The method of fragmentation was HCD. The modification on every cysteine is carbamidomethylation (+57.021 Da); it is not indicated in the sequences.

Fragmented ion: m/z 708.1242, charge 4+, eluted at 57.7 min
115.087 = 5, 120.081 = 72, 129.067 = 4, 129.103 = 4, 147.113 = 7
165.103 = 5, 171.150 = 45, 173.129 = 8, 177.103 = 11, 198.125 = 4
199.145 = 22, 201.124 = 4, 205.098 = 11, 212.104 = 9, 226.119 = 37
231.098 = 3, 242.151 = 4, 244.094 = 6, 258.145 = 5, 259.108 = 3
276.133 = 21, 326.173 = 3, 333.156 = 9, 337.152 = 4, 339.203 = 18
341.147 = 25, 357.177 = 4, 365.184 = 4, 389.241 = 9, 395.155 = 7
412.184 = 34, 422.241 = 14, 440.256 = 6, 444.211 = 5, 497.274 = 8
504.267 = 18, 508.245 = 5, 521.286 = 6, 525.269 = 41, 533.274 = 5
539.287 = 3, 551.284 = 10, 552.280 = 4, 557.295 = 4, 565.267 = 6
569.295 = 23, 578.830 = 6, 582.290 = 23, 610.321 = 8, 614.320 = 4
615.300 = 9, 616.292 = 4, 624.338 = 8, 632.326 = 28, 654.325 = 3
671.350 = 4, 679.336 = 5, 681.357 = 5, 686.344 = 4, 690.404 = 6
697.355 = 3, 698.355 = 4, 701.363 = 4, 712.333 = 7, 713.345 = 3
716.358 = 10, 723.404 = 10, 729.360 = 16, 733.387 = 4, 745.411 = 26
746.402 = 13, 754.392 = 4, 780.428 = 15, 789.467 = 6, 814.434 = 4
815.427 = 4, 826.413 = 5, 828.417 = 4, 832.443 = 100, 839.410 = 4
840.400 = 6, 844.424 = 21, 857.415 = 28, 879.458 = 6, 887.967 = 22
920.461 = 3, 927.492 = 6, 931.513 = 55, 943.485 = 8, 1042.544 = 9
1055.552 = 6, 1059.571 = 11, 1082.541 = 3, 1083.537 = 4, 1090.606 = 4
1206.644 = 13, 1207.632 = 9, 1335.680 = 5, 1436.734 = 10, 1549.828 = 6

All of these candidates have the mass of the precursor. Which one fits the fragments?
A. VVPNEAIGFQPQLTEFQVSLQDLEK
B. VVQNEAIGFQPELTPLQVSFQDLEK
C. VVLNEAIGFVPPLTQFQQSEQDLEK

A. Number of matched b and y ions: 20 for A, 6 for B and 5 for C.

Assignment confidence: secure, 99%
Assignments: y1 +K 147.113; y3 +LE 389.241; y4 +D 504.267; y5 +Q 632.326; y6 +L 745.411; y7 +S 832.443; y8 +V 931.513; y9 +Q 1059.571; y10 +F 1206.644; y11 +E 1335.680; y12 +T 1436.734; y13 +L 1549.828; y15²⁺ +PQ 887.967; b2 +VV 199.145; b5 +PNE 539.287; b6 +A 610.321; b7 +I 723.404; b8 +G 780.428; b9 +F 927.492; b10 +Q 1055.552; y1-H2O 129.103; y2-H2O 258.145; y5-H2O 614.320; y5-NH3 615.300; y7-H2O 814.434; y9-NH3 1042.544; y9-H2O²⁺ 521.286; y15-NH3²⁺ 879.458; y16-NH3²⁺ 943.485; a2 171.150; internal SL-CO 173.129; internal GF-CO 177.103; internal QP-CO 198.125; internal SL 201.124; internal GF 205.098; internal PN 212.104; internal QP 226.119; internal TE 231.098; internal QL 242.151; internal NE 244.094; internal FQ 276.133; internal GFQ 333.156; internal PQL 339.203; internal PNE 341.147; internal LQD 357.177; internal PNEA 412.184; internal SLQD 444.211; internal PNEAI 525.269; internal PQLTE 569.295; internal PNEAIG 582.290; immonium F 120.081